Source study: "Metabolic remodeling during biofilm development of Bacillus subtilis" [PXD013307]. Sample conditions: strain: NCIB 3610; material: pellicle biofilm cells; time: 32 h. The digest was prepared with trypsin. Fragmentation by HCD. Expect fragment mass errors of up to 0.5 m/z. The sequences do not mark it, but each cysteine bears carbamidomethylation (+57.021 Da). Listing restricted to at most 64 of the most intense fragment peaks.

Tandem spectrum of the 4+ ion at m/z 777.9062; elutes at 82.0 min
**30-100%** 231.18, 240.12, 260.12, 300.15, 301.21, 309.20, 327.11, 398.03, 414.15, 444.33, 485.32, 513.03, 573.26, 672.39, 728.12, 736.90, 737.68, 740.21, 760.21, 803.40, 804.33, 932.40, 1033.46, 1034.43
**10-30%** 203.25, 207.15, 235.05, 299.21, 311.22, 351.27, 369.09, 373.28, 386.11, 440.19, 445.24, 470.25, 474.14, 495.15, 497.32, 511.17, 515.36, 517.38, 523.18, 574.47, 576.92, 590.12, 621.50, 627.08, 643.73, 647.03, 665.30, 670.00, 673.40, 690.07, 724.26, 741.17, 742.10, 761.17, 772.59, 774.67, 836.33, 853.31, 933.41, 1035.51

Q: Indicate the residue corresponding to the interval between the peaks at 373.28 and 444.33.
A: The spacing comes out at 71.05. That corresponds to alanine (A), residue mass 71.04.

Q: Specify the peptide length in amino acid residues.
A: Its length is 31 residues.

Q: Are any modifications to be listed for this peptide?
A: No reportable modification.

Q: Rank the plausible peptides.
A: GGGEIVNLLGNGSAYYAPAASLTEMVEAILK
Est. probability: 99%
Other possibilities: none

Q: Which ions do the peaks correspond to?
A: 260.12: y2, 373.28: y3, 386.11: a5, 414.15: b5, 444.33: y4, 495.15: b6-18, 517.38: y9^2, 573.26: y5, 672.39: y6, 673.40: y6 isotope, 736.90: y14^2, 740.21: b8, 741.17: b8 isotope, 772.59: y15^2, 803.40: y7, 932.40: y8, 933.41: y8 isotope, 1033.46: y9, 1034.43: y9 isotope

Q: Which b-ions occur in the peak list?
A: b5 and b8.

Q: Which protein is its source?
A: Malate dehydrogenase (mdh, P49814), residues 217 to 247.

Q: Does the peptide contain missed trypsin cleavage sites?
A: Missed sites: 0.

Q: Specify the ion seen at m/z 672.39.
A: At m/z 672.39: y6, corresponding to the last 6 residues (VEAILK), charge 1+.